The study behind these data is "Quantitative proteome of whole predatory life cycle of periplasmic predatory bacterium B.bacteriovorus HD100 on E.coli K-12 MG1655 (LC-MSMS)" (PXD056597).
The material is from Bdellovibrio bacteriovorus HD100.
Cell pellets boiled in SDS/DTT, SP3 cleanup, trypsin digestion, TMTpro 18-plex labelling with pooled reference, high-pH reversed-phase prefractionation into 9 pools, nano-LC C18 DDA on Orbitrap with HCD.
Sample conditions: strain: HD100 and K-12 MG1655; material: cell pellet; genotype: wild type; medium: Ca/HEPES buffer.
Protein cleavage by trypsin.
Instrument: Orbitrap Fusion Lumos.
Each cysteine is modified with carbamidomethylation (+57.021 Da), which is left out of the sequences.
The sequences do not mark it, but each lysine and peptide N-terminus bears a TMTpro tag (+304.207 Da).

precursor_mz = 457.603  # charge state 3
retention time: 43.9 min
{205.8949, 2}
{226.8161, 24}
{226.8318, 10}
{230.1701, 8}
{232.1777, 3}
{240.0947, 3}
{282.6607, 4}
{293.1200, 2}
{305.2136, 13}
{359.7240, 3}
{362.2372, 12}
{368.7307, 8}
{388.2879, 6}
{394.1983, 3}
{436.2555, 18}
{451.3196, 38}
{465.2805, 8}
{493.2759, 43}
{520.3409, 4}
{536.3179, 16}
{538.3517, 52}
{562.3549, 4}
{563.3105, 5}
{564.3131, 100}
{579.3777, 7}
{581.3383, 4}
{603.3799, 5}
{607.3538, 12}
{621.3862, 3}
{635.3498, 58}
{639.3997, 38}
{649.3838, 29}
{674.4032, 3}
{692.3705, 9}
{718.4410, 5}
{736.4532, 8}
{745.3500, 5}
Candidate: GMAAPTSK (high)
Mods: only the fixed ones; Share of listed intensity explained: 73%; Cleavages seen: 7 of 7; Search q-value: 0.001; Protein: NADP-dependent alcohol dehydrogenase (adhA, Q6MPF5); Location: 6-13; Organism: Bdellovibrio bacteriovorus; Observed mass: 1369.787 Da; Stretches of unproven order: none
Assignments:
305.21 cleaved tag
359.72 y_4-H2O++
362.24 b_1
368.73 y_4++
451.32 y_1
465.28 a_2
493.28 b_2
520.34 y_2-H2O
536.32 a_3
538.35 y_2
564.31 b_3
607.35 a_4
621.39 y_3-H2O
635.35 b_4
639.40 y_3
718.44 y_4-H2O
736.45 y_4